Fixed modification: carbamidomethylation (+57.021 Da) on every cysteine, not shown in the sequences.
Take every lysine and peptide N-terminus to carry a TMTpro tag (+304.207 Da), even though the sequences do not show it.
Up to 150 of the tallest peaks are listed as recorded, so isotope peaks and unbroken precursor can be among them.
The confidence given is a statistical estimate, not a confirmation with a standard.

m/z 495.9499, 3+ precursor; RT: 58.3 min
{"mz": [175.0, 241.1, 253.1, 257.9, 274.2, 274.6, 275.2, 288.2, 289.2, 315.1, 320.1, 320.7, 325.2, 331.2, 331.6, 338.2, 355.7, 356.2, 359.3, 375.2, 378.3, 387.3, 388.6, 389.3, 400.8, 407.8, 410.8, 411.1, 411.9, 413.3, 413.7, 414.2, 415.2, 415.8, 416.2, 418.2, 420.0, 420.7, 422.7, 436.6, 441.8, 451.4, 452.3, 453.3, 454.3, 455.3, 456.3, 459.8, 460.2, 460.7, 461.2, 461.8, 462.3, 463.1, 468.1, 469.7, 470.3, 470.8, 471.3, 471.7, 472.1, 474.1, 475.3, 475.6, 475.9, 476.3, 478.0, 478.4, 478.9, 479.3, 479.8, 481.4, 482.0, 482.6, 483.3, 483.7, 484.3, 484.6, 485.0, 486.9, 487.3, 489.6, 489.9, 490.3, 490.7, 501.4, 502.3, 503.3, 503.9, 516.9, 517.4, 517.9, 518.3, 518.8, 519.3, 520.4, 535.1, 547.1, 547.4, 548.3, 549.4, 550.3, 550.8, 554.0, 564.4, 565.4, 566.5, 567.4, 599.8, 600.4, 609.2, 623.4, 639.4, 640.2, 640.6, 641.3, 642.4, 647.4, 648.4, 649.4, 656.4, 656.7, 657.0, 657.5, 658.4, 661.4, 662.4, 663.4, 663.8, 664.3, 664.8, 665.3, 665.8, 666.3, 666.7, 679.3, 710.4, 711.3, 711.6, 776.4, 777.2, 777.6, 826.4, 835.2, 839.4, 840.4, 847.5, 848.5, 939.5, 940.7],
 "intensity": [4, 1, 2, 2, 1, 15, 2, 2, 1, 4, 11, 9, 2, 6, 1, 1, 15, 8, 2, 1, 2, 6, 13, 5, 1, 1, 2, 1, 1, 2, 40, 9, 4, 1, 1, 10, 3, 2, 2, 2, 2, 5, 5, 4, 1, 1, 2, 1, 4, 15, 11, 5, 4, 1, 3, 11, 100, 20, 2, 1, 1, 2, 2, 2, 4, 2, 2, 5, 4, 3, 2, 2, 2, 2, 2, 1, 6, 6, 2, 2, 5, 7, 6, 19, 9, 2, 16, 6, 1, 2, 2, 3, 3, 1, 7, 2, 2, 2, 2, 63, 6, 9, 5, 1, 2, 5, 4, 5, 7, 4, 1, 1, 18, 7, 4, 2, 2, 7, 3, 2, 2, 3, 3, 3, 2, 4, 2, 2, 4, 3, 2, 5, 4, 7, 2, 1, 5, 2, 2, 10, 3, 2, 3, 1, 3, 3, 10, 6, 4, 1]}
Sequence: LTQEAHDVLR [0.99]
Theoretical neutral mass: 1484.8272 Da; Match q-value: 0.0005; Protein match: Diaminobutyrate-pyruvate transaminase & L-2,4-diaminobutyrate decarboxylase (KY5_6408c, A0A291QIU2); Location: 401-410; Species: Streptomyces formicae; Neutral mass: 1484.828 Da; Residues whose order the peaks leave open: none
Fragment assignments:
175.0: y1
288.2: y2
320.1: y5^2
355.7: y6^2
387.3: y3
418.2: b1
490.3: prec-18^3
502.3: y4
503.3: y4+i
519.3: b2
520.4: b2+i
550.3: b7^2
639.4: y5
640.2: y5+i
647.4: b3
648.4: b3+i
710.4: y6
711.3: y6+i
776.4: b4
777.2: b4+i
839.4: y7
847.5: b5
848.5: b5+i

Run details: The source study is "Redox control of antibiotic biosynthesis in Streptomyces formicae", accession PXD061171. The sample was obtained from Streptomyces formicae. Recorded for this sample: material: whole-cell biomass; medium: SFM agar; time: 5 days growth. Digestion: trypsin. Data were collected with CID fragmentation on Orbitrap Eclipse. Fragment masses are of low resolution, good to about 0.5 m/z.